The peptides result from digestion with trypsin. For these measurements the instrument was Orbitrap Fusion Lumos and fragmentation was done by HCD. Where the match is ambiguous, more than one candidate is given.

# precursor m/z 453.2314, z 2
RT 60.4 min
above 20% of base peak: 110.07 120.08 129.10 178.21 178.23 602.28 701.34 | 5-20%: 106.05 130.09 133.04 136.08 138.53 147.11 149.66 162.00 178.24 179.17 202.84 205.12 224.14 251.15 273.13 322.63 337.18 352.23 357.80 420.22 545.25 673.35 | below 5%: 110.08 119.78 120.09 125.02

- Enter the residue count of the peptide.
  The peptide has 8 residues.

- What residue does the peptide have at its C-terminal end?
  Residue: serine (S).

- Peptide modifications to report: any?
  Yes - oxidation on M4.

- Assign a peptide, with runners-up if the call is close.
  HLFM[+15.9949]GVVS [0.99]

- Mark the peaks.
  602.28 b5 | 110.07 immonium H | 120.08 immonium F | 701.34 b6 | 273.13 b4++ | 205.12 y2 | 673.35 a6 | 545.25 b4 | 251.15 b2 | 106.05 y1